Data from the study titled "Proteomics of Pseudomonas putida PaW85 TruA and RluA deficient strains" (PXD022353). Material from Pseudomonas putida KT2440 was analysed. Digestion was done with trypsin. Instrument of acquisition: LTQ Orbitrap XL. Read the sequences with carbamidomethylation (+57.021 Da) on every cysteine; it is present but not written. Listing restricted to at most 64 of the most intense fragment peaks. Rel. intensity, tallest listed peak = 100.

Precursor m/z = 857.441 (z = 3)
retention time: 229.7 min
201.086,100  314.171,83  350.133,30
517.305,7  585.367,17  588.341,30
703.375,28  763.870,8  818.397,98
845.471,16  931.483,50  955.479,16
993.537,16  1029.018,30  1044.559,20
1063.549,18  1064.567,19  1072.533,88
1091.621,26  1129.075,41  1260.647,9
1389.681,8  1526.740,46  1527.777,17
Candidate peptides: {"AEILSFAQALHESELLDDASLAAR": 0.99}
PTMs: none
Monoisotopic mass: 2569.3024 Da
Intensity explained: 81%
Backbone bonds with an ion: 14 of 23
Organism: Pseudomonas putida
Neutral mass: 2569.301 Da
Order not shown by the fragments: A1-E2, A7-A9, S13-E14, S20-R24
Annotated peaks:
201.086,100 [b2]  314.171,83 [b3]  350.133,30 [n/a]
517.305,7 [y5]  585.367,17 [n/a]  588.341,30 [y6]
703.375,28 [y7]  763.870,8 [b14^2]  818.397,98 [y8]
845.471,16 [n/a]  931.483,50 [b9]  955.479,16 [y18^2]
993.537,16 [n/a]  1029.018,30 [y19^2]  1044.559,20 [b10]
1063.549,18 [n/a]  1064.567,19 [n/a]  1072.533,88 [y20^2]
1091.621,26 [n/a]  1129.075,41 [y21^2]  1260.647,9 [y12]
1389.681,8 [y13]  1526.740,46 [b14]  1527.777,17 [n/a]